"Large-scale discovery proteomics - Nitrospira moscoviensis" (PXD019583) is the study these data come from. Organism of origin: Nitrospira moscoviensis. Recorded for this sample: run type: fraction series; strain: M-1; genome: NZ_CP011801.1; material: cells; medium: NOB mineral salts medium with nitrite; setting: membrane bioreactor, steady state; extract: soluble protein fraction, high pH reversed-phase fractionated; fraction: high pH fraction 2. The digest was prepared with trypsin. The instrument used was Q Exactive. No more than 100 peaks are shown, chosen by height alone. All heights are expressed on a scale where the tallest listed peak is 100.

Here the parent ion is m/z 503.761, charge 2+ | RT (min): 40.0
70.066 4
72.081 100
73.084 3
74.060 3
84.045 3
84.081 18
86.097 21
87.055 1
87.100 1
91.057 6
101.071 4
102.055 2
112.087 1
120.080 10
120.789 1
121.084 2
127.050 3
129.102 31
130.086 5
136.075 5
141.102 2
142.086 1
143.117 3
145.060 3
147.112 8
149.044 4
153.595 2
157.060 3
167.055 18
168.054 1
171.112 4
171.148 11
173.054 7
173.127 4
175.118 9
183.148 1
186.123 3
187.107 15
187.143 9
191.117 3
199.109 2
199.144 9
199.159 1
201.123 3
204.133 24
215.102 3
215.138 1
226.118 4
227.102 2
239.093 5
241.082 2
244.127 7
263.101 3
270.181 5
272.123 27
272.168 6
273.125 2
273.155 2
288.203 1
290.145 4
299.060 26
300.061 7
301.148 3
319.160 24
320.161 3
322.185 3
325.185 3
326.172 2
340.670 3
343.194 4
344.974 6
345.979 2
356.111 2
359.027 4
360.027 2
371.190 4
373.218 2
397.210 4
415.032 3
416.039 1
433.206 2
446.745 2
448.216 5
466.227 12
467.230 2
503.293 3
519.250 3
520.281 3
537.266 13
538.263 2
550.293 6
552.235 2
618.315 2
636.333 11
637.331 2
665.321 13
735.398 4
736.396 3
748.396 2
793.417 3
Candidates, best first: {"GDVVVAFN[Deamidated]GK": "99%"}
Backbone bonds with an ion: 8 of 9
Peak annotations: 72.081: imm V; 129.102: y1-H2O; 272.123: b3; 319.160: y3; 204.133: y2; 84.081: imm K-NH3; 187.107: y2-NH3; 537.266: y5; 466.227: y4; 636.333: y6; 171.148: VV-CO internal; 120.080: imm F; 199.144: VV internal; 147.112: y1; 244.127: a3; 173.054: b2; 130.086: y1-NH3; 270.181: VVA internal; 448.216: y4-H2O; 171.112: VA internal; 735.398: y7; 343.194: a4; 371.190: b4; 736.396: y7 isotope; 301.148: y3-H2O; 73.084: imm V isotope; 215.102: DV internal; 320.161: y3 isotope; 145.060: a2; 186.123: y2-H2O; 143.117: VA-CO internal; 263.101: FN[Deamidated] internal; 273.125: b3 isotope; 121.084: imm F isotope; 637.331: y6 isotope; 467.230: y4 isotope; 433.206: VAFN[Deamidated] internal